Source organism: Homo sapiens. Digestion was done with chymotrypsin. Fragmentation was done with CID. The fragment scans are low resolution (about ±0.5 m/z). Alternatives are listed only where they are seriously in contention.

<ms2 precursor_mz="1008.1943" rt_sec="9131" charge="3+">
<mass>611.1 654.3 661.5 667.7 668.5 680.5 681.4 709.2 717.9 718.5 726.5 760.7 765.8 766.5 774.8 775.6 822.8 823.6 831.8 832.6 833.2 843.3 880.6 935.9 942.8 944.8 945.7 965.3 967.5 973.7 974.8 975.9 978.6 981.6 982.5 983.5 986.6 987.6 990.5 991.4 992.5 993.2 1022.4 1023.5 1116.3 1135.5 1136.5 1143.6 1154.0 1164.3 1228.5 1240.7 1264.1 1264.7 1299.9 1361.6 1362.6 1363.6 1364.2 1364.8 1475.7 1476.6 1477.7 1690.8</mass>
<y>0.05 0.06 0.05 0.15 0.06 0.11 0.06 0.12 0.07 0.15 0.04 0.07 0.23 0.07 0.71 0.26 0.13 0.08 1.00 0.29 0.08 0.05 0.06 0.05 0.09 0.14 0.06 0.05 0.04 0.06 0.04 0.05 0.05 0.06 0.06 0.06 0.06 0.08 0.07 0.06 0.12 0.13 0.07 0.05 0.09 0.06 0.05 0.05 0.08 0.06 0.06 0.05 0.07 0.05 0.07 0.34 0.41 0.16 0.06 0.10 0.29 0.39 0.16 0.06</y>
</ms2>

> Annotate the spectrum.
1022.4 y9; 1135.5 y10 +L; 1264.7 y11 +E; 1361.6 y12 +P; 1475.7 y13 +N; 680.5 b6; 667.7 b12^2+; 717.9 b13^2+ +T; 774.8 b14^2+ +I; 831.8 b15^2+ +N; 944.8 b17^2+ +PE; 709.2 b13-18^2+; 992.5 b18-18^2+ or b18-17^2+; 681.4 b6 iso1; 1023.5 y9 iso1; 1136.5 y10 iso1

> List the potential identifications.
LSRLPIPESQVITINPELPVEEAAEDY (confident, 99%)

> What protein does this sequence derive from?
6-phosphogluconolactonase (PGLS, O95336), residues 100 to 126.

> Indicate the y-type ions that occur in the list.
y9, y10, y11, y12 and y13.